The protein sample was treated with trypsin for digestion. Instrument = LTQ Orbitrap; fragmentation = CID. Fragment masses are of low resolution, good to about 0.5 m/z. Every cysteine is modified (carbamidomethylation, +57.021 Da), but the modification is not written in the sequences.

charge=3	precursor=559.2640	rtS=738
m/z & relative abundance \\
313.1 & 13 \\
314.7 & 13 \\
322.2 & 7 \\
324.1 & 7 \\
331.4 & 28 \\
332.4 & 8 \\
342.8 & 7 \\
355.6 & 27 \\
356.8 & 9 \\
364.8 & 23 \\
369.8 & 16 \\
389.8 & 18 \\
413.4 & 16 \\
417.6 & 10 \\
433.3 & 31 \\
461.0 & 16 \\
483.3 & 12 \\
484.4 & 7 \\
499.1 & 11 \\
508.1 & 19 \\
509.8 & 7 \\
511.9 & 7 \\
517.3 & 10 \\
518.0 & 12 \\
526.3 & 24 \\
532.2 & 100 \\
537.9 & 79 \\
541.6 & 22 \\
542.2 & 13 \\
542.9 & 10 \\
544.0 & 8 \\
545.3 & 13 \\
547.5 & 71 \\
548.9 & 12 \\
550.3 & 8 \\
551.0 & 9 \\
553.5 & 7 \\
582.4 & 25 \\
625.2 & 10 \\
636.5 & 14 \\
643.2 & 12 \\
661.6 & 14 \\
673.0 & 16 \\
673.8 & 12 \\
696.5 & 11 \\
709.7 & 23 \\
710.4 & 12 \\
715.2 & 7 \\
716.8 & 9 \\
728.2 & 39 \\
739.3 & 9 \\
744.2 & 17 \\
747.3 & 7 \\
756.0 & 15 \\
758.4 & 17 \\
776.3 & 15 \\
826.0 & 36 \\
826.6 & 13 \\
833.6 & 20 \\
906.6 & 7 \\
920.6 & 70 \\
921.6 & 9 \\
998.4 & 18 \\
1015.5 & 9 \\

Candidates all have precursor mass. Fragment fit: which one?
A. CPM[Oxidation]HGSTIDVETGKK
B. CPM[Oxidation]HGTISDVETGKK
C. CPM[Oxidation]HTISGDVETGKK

C = CPM[Oxidation]HTISGDVETGKK. How many b and y ions does each candidate match? 12 for A, 12 for B and 20 for C.

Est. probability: 0.99
What each peak is:
y9: 920.6
y4: 433.3
y6^2: 331.4
y8: 833.6
y14^2 or y7-H2O: 758.4
y9^2: 461.0
b12^2: 673.0
y7: 776.3
y12^2: 636.5
y6: 661.6
b4: 542.2
b5: 643.2
y10^2: 517.3
b5-H2O: 625.2
y8^2: 417.6
b9: 1015.5
y9 13C: 921.6
precursor-H2O^3: 553.5